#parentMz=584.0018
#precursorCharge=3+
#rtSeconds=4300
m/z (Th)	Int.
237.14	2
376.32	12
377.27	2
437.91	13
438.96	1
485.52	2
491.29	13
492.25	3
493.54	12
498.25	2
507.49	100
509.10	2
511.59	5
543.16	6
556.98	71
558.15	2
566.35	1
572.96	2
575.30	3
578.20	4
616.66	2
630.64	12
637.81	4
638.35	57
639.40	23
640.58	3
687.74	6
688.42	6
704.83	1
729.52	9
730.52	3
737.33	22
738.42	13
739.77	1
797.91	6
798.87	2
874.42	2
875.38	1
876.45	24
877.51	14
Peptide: (tmt)-IEGTVFHVFDK(tmt)
Probability correct: 99%
Modifications: a TMT 6/10/11-plex tag on the N-terminus and a TMT 6/10/11-plex tag on K11
Molecular formula: C77[13C]8H130N16[15N]2O21
Explained intensity: 87%
Protein: Exosome complex exonuclease RRP44 (Dis3, Q9CSH3)
Position in protein: 896-906
Precursor neutral mass: 1748.984 Da
Stretches of unproven order: I1-V5
Matched peaks: 376.32 -> y1; 377.27 -> y1 M+1; 437.91 -> y5(2+); 491.29 -> y2; 492.25 -> y2 M+1; 507.49 -> b7(2+); 511.59 -> y6(2+); 556.98 -> b8(2+); 578.20 -> parent-H2O(3+); 630.64 -> b9(2+); 638.35 -> y3; 639.40 -> y3 M+1; 687.74 -> b10(2+); 729.52 -> b5; 730.52 -> b5 M+1; 737.33 -> y4; 738.42 -> y4 M+1; 874.42 -> y5; 875.38 -> y5 M+1; 876.45 -> b6; 877.51 -> b6 M+1

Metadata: Sample species: Mus musculus. The sample: strain: embryonic stem cells; material: cells; extract: CAPTURE2.0 biotin pull-down (biotinylated dCas9 with MIR-targeting sgRNAs). The protease here was trypsin. Data were collected with CID fragmentation on Orbitrap Eclipse. Fragments were measured at unit resolution, so match them within 0.5 m/z.